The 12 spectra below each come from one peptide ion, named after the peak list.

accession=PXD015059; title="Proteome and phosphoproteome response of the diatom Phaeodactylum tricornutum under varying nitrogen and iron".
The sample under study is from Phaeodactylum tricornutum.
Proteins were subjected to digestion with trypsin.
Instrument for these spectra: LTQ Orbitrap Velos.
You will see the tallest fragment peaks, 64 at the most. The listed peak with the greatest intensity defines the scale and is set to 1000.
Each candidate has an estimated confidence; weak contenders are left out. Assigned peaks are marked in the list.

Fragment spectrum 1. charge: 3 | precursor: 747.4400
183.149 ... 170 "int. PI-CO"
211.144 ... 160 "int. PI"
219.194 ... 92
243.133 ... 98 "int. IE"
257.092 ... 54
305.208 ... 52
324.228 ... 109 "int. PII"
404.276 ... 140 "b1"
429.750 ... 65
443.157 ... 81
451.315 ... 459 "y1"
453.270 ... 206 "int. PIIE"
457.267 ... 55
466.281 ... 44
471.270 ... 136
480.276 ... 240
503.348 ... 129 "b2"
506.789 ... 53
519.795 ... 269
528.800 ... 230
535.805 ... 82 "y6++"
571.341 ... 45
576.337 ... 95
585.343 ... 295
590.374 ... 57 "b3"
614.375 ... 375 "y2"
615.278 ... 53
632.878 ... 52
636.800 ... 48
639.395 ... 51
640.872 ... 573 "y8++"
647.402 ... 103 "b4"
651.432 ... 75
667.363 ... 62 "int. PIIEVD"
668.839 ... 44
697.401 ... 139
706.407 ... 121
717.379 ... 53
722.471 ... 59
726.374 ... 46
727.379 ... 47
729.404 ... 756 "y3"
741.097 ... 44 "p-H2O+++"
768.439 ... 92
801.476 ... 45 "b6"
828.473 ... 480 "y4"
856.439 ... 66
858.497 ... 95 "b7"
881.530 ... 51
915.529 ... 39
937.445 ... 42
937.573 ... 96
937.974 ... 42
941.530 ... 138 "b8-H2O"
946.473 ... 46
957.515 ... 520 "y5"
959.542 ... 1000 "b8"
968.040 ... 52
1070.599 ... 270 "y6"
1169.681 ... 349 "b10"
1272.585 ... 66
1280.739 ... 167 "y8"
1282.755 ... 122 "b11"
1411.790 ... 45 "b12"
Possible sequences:
1. [iTRAQ8plex]-VVSGPGGTPIIEVDYK[iTRAQ8plex] with an M+1 precursor, probability 99%

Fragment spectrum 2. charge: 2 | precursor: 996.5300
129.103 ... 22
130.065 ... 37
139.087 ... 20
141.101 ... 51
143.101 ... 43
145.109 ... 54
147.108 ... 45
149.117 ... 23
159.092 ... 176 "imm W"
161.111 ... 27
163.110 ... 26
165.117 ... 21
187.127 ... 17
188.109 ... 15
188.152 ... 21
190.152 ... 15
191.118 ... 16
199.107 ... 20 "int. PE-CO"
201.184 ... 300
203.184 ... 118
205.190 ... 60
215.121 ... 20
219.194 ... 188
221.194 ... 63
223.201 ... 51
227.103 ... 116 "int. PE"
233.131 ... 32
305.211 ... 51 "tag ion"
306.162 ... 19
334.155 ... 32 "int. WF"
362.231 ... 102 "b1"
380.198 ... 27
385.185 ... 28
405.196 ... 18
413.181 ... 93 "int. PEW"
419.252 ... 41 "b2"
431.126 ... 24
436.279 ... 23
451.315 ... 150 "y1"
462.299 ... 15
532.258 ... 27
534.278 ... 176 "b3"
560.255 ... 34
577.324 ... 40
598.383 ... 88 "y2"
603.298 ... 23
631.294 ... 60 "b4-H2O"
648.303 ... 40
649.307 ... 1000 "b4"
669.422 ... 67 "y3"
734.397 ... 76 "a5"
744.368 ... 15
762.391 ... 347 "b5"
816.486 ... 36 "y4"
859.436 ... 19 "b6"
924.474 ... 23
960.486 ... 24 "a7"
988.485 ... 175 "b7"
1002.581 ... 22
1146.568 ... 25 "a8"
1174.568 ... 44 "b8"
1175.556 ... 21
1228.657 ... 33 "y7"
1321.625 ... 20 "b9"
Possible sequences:
1. [iTRAQ8plex]-GGDDIPEWFAFK[iTRAQ8plex] with an M+2 precursor, probability 99%

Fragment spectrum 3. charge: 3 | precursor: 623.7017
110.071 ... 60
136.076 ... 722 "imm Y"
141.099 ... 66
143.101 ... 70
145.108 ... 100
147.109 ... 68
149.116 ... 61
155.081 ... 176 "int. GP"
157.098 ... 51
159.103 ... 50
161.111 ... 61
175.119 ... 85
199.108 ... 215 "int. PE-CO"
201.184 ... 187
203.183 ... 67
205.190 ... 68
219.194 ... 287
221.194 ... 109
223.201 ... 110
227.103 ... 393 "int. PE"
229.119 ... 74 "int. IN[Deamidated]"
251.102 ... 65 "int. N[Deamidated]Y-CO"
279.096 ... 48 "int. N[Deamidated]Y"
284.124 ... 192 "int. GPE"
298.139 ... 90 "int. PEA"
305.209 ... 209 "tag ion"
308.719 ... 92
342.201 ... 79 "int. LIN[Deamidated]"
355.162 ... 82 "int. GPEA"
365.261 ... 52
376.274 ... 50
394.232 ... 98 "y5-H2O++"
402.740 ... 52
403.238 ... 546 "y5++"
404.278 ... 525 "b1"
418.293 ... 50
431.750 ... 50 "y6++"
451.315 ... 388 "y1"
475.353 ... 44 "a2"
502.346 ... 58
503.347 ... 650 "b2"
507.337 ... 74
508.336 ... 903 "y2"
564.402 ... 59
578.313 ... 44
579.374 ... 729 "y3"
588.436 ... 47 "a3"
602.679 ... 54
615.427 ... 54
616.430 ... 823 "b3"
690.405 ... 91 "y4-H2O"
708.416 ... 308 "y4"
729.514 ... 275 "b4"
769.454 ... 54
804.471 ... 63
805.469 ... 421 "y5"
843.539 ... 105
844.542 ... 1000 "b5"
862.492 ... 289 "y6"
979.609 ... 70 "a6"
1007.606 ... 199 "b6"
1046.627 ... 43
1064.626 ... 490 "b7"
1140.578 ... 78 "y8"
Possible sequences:
1. [iTRAQ8plex]-VVLIN[Deamidated]YGPEAGK[iTRAQ8plex], probability 99%

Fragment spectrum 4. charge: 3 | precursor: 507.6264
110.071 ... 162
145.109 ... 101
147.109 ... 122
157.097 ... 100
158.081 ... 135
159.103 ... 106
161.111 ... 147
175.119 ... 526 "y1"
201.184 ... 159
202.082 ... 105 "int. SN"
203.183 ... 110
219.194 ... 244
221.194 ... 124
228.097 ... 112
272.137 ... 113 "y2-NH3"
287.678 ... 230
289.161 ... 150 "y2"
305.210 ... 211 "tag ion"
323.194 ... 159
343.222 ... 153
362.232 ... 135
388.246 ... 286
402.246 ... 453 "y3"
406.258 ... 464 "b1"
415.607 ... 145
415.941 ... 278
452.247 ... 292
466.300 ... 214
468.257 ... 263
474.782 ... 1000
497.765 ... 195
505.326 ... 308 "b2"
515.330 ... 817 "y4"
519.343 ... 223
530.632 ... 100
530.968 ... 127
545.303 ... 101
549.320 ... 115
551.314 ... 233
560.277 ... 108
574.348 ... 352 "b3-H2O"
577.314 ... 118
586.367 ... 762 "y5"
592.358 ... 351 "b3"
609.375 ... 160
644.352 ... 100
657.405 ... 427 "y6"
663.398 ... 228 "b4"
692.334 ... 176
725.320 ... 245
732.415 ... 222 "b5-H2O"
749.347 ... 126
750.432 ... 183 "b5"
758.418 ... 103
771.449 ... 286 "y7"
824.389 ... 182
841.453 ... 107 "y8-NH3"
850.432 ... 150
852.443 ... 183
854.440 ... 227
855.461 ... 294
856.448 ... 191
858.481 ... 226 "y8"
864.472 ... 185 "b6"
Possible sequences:
1. [iTRAQ8plex]-TVSASNAALINR, probability 99%

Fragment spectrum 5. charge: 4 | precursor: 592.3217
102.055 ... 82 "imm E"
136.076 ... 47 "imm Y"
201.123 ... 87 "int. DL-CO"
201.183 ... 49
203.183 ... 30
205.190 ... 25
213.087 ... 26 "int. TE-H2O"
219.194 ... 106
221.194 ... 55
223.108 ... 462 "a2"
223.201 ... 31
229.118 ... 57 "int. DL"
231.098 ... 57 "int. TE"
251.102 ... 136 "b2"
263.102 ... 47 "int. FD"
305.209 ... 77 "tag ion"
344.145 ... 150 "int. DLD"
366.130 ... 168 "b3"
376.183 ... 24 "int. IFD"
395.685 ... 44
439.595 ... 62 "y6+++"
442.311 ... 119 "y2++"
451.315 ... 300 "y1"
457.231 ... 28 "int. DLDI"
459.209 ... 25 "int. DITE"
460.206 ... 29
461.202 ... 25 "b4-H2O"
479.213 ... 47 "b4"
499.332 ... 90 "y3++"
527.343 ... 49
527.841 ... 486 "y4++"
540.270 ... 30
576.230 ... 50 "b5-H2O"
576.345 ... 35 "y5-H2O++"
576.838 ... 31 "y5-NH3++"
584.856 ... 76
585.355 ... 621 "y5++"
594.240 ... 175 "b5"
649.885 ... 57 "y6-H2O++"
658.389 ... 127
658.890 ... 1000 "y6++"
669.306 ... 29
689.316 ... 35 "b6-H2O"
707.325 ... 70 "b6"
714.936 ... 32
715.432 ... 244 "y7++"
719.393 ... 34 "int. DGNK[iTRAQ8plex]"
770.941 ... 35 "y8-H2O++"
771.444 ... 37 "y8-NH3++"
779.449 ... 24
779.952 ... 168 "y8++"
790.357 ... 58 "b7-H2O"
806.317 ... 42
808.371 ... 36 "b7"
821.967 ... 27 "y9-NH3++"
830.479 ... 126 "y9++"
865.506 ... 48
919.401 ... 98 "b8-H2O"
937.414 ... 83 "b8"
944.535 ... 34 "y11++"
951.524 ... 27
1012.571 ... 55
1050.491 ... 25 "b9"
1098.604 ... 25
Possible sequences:
1. SYDLDITEIFDGNK[iTRAQ8plex]K[iTRAQ8plex], probability 99%

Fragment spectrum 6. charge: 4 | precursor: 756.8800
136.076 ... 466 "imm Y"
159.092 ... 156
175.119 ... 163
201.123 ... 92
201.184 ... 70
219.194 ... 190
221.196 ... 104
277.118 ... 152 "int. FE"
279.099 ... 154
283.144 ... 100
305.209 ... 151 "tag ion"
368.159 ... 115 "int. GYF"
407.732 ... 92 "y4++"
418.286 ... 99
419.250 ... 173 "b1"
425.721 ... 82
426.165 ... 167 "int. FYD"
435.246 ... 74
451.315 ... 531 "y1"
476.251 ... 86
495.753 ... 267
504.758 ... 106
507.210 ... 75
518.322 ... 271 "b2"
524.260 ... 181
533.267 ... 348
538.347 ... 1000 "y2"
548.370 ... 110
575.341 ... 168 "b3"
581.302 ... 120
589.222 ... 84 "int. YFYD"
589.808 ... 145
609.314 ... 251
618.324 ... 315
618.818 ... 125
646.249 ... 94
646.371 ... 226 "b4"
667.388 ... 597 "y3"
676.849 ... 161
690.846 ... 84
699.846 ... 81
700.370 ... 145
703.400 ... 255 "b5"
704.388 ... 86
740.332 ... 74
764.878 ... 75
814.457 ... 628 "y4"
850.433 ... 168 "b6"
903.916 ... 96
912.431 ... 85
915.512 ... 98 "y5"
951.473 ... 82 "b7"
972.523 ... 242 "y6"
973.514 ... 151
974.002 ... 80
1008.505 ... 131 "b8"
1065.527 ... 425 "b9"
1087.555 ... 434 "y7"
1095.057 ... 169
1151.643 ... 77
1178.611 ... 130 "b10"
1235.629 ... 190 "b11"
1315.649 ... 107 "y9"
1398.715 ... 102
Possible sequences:
1. [iTRAQ8plex]-NVGAGM[Oxidation]TGGLGYFYDIDGTFESK[iTRAQ8plex] with an M+1 precursor, probability 99%

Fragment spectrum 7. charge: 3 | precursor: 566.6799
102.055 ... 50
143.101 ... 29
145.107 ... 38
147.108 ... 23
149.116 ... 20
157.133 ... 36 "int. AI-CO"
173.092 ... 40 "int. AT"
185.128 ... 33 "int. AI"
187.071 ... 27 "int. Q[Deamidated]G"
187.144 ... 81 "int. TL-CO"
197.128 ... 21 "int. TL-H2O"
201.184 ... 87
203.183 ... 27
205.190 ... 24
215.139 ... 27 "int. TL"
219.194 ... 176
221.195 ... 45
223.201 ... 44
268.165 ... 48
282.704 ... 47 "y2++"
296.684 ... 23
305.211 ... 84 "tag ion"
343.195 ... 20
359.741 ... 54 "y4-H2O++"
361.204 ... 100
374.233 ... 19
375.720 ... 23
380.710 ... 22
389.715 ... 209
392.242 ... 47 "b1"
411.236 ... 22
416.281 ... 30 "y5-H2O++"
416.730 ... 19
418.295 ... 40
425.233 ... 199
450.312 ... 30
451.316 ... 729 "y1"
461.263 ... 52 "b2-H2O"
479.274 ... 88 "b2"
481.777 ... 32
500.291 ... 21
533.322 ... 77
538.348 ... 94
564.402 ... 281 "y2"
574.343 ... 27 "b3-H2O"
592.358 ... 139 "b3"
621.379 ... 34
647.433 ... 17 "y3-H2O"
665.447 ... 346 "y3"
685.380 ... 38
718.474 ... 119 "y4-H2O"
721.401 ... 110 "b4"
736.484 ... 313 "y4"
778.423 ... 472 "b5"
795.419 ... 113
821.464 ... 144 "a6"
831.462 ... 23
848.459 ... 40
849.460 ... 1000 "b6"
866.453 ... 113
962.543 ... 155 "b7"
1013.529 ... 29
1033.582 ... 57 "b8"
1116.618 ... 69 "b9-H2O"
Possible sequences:
1. [iTRAQ8plex]-SSLQ[Deamidated]GAIATLK[iTRAQ8plex], probability 99%

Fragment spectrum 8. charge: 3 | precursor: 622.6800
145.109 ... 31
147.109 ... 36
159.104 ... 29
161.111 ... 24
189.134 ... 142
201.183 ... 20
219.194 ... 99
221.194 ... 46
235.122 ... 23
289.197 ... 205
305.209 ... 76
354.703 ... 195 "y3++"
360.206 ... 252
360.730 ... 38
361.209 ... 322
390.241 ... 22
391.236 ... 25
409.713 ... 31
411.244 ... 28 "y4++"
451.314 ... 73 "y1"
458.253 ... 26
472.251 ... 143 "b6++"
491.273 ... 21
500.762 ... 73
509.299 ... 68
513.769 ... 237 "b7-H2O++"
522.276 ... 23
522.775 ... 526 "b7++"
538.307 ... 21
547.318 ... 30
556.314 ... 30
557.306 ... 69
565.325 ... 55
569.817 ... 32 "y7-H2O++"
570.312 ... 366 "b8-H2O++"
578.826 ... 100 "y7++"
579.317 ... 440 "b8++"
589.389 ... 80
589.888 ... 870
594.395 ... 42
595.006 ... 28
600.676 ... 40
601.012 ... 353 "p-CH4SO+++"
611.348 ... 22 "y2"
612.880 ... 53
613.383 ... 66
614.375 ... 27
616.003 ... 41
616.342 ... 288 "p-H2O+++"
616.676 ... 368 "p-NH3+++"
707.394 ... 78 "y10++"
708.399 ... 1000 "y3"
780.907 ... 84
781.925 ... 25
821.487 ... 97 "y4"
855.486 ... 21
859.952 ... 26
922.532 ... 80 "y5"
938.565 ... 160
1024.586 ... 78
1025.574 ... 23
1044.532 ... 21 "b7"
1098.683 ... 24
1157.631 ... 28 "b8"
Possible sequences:
1. [iTRAQ8plex]-M[Oxidation]SGLPHTIPC[Carbamidomethyl]K[iTRAQ8plex] with an M+1 precursor, probability 99%

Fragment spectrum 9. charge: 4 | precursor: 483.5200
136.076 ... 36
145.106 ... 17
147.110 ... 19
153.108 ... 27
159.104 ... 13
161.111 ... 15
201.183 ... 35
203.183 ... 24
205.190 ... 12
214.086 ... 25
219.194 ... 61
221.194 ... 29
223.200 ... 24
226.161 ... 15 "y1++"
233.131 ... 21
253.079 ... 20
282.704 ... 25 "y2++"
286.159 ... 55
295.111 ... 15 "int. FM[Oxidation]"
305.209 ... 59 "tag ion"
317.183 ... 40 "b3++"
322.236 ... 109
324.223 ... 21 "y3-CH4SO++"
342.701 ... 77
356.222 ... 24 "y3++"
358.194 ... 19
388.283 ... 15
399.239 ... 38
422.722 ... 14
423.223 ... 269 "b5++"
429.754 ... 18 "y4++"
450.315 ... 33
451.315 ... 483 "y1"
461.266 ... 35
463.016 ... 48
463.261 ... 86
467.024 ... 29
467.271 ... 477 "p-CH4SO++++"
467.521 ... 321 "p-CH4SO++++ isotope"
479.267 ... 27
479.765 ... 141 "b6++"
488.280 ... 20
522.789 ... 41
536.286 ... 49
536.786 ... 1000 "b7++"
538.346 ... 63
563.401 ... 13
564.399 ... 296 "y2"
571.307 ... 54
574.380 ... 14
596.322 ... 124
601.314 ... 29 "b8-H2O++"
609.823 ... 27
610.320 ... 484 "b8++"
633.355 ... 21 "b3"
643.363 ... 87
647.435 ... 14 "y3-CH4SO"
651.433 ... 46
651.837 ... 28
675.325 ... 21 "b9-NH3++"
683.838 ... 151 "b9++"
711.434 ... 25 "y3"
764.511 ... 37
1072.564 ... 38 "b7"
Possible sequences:
1. [iTRAQ8plex]-GRDPDINFM[Oxidation]LK[iTRAQ8plex] with an M+1 precursor, probability 99%

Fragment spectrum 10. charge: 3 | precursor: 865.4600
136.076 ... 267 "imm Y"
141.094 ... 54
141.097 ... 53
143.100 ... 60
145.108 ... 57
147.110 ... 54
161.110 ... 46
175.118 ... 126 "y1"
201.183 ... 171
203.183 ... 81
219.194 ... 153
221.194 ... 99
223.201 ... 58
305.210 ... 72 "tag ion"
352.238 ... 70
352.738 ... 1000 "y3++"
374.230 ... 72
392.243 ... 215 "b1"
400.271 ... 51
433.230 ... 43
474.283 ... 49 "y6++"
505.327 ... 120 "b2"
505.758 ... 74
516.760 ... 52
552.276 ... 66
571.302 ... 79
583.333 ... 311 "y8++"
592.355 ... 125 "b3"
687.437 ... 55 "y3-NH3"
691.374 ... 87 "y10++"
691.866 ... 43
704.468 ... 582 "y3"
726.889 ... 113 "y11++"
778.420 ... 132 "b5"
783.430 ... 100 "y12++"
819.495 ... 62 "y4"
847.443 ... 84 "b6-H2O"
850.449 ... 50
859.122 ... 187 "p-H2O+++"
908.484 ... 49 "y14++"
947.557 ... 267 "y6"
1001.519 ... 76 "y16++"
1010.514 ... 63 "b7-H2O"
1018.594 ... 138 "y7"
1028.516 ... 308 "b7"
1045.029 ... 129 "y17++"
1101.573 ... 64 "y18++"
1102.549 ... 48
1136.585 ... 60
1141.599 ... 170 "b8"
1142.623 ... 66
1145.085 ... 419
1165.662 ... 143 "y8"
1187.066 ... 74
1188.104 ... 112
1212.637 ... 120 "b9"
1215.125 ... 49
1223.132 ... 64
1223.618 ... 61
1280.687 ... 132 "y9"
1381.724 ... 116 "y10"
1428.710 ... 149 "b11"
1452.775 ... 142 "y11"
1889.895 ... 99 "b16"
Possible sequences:
1. [iTRAQ8plex]-SLSGESYLATDFAGADPK[iTRAQ8plex]R with an M+1 precursor, probability 99%

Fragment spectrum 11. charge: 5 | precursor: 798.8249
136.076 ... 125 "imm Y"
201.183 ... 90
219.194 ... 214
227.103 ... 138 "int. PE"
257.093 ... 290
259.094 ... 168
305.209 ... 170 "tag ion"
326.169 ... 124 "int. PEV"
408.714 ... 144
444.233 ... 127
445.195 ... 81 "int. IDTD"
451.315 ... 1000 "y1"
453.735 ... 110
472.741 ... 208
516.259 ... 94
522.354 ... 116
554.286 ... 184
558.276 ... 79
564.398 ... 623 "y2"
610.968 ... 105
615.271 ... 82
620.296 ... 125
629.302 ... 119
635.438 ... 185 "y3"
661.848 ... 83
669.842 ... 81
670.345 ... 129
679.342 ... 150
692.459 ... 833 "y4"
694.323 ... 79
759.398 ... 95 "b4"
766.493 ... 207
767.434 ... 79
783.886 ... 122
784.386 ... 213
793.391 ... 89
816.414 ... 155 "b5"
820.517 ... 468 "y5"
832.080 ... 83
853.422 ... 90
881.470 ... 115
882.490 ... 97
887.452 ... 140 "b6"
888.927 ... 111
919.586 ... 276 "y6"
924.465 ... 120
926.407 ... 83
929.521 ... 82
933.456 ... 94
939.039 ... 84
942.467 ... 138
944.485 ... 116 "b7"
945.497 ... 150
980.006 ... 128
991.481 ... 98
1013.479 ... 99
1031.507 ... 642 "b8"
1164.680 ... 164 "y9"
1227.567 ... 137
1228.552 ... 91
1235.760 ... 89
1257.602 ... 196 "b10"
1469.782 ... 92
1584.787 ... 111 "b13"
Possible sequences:
1. [iTRAQ8plex]-YGSFGAGSPEVLDPTTAEIDTDILASSAVQGALK[iTRAQ8plex] with an M+1 precursor, probability 90%

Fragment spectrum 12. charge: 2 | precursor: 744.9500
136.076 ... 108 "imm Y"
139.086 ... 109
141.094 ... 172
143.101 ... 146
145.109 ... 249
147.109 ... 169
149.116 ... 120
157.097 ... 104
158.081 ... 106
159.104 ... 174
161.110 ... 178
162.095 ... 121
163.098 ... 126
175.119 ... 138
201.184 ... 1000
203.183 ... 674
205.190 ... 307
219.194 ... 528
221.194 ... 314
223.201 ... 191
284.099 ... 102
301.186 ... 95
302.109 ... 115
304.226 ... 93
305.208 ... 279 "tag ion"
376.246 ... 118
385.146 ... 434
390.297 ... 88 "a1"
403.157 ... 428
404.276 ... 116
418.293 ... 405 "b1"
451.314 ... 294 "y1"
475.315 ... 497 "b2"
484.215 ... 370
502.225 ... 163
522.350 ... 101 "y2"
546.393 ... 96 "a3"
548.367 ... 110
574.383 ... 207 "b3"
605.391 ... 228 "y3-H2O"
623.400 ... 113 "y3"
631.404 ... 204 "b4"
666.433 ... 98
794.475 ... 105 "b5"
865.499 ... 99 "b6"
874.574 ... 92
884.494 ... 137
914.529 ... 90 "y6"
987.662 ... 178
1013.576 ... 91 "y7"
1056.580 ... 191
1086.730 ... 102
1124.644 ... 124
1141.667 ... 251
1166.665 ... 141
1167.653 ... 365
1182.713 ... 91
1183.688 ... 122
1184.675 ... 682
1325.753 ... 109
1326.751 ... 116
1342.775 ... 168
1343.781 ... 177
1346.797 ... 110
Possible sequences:
1. [iTRAQ8plex]-LGVGYATAK[iTRAQ8plex] with an M+1 precursor, probability 99%